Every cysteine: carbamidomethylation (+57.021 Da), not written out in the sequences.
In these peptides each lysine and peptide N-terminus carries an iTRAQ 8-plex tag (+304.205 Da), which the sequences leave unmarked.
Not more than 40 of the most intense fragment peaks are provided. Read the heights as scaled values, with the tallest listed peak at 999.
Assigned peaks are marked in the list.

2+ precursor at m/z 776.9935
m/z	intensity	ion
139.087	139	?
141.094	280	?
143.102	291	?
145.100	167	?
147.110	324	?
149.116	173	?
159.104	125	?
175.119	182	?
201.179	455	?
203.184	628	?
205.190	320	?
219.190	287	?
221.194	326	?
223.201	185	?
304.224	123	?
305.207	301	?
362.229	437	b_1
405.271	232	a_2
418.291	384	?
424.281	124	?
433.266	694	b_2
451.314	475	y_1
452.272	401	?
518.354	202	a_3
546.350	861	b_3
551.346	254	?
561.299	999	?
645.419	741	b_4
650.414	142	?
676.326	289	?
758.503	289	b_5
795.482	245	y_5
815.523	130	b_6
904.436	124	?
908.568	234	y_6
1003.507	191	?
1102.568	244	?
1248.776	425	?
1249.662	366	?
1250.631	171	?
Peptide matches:
#1 GALVLGSSLK (near certain)
Modifications: only the fixed ones
Chemical formula: C56[13C]14H125N17[15N]2O19
Monoisotopic mass: 1551.9810 Da
Explained intensity: 35%
Backbone bonds with an ion: 7 of 9
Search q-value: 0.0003
Order not fixed by the main ion series: S7-L9

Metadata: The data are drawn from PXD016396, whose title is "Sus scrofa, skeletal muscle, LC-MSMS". The material is from Sus scrofa domesticus. Sample conditions: run type: fraction series; strain: Duroc x Landrace x Large White crossbred; material: longissimus dorsi skeletal muscle; multiplexed diets: control (1.31% lysine), lysine deficiency (0.83% lysine), lysine rescue, pooled reference; fraction: 8. Protease: trypsin. Note that the data were acquired on Orbitrap Fusion with HCD fragmentation.